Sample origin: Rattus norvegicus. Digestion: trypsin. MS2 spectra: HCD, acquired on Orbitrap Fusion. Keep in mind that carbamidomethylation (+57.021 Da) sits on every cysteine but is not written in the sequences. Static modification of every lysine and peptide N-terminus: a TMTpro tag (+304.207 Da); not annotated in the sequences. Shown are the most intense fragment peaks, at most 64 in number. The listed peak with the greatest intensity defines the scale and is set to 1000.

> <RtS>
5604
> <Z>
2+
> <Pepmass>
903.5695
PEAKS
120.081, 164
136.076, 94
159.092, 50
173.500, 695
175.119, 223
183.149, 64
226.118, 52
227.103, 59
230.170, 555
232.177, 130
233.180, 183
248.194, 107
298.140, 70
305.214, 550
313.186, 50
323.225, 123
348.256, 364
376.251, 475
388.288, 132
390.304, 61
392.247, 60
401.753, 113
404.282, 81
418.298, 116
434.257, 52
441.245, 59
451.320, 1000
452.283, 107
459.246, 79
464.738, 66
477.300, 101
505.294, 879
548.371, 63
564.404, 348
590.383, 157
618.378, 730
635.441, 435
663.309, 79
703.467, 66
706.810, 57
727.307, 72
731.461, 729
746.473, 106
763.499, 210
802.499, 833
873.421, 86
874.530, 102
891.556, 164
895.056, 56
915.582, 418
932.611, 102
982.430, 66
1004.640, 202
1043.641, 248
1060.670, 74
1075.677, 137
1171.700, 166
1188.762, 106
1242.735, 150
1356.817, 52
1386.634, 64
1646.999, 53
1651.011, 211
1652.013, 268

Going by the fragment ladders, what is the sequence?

Precursor at m/z 903.5695 and 2+, hence neutral mass 1805.124 Da.

y series | from C-terminus | start H2O + H+ (19.018):
y1 451.320: +432.302 = K(+304.21)
y2 564.404: +113.084 = L/I
y3 635.441: +71.037 = A
y4 763.499: +128.058 = Q
y5 891.556: +128.057 = Q
y6 1004.640: +113.084 = L/I
y7 1075.677: +71.037 = A
y8 1188.762: +113.085 = L/I
Delta mass, final y ion to intact peptide (MH+): 617.37 = unidentified residues

Starting from a proton (1.007), the b series reads from the N-terminus:
b1 376.251: +375.244 = A with the terminal +304.21
b2 505.294: +129.043 = E
b3 618.378: +113.084 = L/I
b4 731.461: +113.083 = L/I
b5 802.499: +71.038 = A
b6 915.582: +113.083 = L/I
b7 1043.641: +128.059 = Q
b8 1171.700: +128.059 = Q
b9 1242.735: +71.035 = A
From the final b ion to the full peptide (MH+, water subtracted): 545.39 = a gap that fits K(+304.21) + L/I (order open)

Match: AEILALQQALK, calculated mass 1805.127 Da. The masses do not tell L from I, so that choice is not read from the ladders.

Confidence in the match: almost certain
Fragment matches: 305.214 [whole tag]; 313.186 [internal-ALQ]; 348.256 [a1]; 376.251 [b1]; 441.245 [internal-ALQQ]; 451.320 [y1]; 477.300 [a2]; 505.294 [b2]; 564.404 [y2]; 590.383 [a3]; 618.378 [b3]; 635.441 [y3]; 703.467 [a4]; 731.461 [b4]; 746.473 [y4-17]; 763.499 [y4]; 802.499 [b5]; 874.530 [y5-17]; 891.556 [y5]; 895.056 [prec-17^2]; 915.582 [b6]; 1004.640 [y6]; 1043.641 [b7]; 1075.677 [y7]; 1171.700 [b8]; 1188.762 [y8]; 1242.735 [b9]